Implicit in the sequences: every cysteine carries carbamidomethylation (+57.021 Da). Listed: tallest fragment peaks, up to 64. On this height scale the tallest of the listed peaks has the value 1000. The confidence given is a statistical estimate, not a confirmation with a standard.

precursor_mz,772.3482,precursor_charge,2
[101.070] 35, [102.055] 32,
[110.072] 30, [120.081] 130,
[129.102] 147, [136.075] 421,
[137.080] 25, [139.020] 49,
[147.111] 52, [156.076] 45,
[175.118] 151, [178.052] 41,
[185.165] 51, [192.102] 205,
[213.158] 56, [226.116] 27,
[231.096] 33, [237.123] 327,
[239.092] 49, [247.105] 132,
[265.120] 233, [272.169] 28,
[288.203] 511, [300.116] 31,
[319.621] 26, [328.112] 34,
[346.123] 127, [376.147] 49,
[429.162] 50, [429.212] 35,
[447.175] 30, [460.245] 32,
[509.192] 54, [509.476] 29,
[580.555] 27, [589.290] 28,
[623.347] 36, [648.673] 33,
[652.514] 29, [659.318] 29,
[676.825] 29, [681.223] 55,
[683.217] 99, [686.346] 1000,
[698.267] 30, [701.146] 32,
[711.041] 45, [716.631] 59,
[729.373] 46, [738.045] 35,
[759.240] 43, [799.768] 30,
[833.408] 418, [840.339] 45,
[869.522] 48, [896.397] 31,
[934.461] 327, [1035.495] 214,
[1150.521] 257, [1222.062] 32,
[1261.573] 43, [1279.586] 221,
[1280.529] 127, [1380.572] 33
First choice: YTEDTTFPEGDLR - high, 99%
Molecular formula: C67H98N16O26; Calculated mass: 1542.6838 Da; Error: -1.3 ppm; Backbone bonds with an ion: 10 of 12; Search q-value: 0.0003; From protein: Aldo-keto reductase IolS (iolS, P46336); Species: Bacillus subtilis; Precursor neutral mass: 1542.682 Da
Fragment annotation:
[101.070] 35 [?], [102.055] 32 [E immonium],
[110.072] 30 [?], [120.081] 130 [F immonium],
[129.102] 147 [?], [136.075] 421 [Y immonium],
[137.080] 25 [Y immonium isotope], [139.020] 49 [?],
[147.111] 52 [?], [156.076] 45 [?],
[175.118] 151 [y1], [178.052] 41 [?],
[185.165] 51 [?], [192.102] 205 [?],
[213.158] 56 [?], [226.116] 27 [?],
[231.096] 33 [int. TE], [237.123] 327 [a2],
[239.092] 49 [?], [247.105] 132 [b2-H2O],
[265.120] 233 [b2], [272.169] 28 [?],
[288.203] 511 [y2], [300.116] 31 [?],
[319.621] 26 [?], [328.112] 34 [int. TED-H2O],
[346.123] 127 [int. TED], [376.147] 49 [b3-H2O],
[429.162] 50 [?], [429.212] 35 [?],
[447.175] 30 [?], [460.245] 32 [y4],
[509.192] 54 [b4], [509.476] 29 [?],
[580.555] 27 [?], [589.290] 28 [y5],
[623.347] 36 [?], [648.673] 33 [?],
[652.514] 29 [?], [659.318] 29 [?],
[676.825] 29 [?], [681.223] 55 [?],
[683.217] 99 [?], [686.346] 1000 [y6],
[698.267] 30 [?], [701.146] 32 [?],
[711.041] 45 [?], [716.631] 59 [?],
[729.373] 46 [?], [738.045] 35 [?],
[759.240] 43 [?], [799.768] 30 [?],
[833.408] 418 [y7], [840.339] 45 [b7-H2O],
[869.522] 48 [?], [896.397] 31 [?],
[934.461] 327 [y8], [1035.495] 214 [y9],
[1150.521] 257 [y10], [1222.062] 32 [?],
[1261.573] 43 [y11-H2O], [1279.586] 221 [y11],
[1280.529] 127 [?], [1380.572] 33 [?]

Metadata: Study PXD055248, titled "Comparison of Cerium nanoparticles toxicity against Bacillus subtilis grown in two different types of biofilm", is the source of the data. The sample material stems from Bacillus subtilis. Sample details: strain: NCIB3610. Proteins were digested with trypsin. Run on Q Exactive.